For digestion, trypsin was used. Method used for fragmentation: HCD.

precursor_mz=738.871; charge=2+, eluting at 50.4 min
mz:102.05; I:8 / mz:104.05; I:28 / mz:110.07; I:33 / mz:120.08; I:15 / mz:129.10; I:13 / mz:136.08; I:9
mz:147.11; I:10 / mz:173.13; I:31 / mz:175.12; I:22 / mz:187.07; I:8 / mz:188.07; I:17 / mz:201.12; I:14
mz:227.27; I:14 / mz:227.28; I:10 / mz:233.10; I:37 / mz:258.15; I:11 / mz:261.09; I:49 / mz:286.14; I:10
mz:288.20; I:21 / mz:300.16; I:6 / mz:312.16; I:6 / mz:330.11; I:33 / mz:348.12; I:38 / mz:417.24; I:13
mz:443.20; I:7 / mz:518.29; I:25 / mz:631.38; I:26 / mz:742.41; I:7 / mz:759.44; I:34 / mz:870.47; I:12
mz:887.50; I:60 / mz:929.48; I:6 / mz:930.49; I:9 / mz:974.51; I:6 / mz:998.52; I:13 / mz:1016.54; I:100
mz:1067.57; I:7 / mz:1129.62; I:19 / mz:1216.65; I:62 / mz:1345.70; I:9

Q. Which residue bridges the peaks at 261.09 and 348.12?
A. That is a gap of 87.03, so it matches serine (S) (residue mass 87.03).

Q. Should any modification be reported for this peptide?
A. No modification to report.

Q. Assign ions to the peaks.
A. y8 (1016.54), y10 (1216.65), y7 (887.50), b2 (261.09), b3 (348.12), a2 (233.10), y6 (759.44), b3-H2O (330.11), int SI-CO (173.13), Imm-M (104.05), y5 (631.38), y4 (518.29), y1 (175.12), y2 (288.20), y9 (1129.62), int SI (201.12), y3 (417.24), y8-H2O (998.52), y7-NH3 (870.47), y11 (1345.70), Imm-E (102.05), y6-NH3 (742.41), b4-H2O (443.20)

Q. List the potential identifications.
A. MESIEQQLTELR
Assignment confidence: 0.99

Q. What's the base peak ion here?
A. The m/z 1016.54 peak is y8, meaning the last 8 residues (EQQLTELR), charge 1+.